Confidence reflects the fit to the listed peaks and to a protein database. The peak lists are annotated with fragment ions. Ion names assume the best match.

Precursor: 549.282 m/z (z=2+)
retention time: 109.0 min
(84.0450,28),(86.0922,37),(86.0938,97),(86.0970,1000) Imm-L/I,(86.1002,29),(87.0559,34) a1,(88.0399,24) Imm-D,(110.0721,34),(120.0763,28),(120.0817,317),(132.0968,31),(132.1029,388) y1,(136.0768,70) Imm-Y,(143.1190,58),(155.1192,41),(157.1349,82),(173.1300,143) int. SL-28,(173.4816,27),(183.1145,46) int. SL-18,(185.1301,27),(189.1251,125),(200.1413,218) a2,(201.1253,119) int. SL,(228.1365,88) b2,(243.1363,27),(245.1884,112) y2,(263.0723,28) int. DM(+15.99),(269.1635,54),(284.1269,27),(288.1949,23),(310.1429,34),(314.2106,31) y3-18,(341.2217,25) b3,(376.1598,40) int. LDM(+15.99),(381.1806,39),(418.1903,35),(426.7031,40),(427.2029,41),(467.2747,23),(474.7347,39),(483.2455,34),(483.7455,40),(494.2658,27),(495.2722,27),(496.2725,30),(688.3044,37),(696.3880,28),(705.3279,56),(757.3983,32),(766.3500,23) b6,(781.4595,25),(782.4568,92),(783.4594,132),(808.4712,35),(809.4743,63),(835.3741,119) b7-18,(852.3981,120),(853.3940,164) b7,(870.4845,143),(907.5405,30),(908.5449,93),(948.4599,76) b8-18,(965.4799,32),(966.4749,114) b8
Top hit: NLLDM(+15.99)YSLL
ID confidence: 99%
Formula: C49H80N10O16S; Calculated mass: 1096.5474 Da; Cleavages seen: 5 of 8; Precursor neutral mass: 1096.549 Da

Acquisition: organism=Homo sapiens. Sample details: run type: fraction series; strain: SK-N-MC expressing HLA-A*02:01; material: cells; health: Ewing sarcoma; treatment: interferon gamma; dose: 100 IU/mL; time: 24 h; extract: HLA class I peptides (bb7.2 immunoprecipitation); fraction: 9. Protease treatment was omitted before the peptides were measured. Instrument and fragmentation method: Orbitrap Fusion, HCD.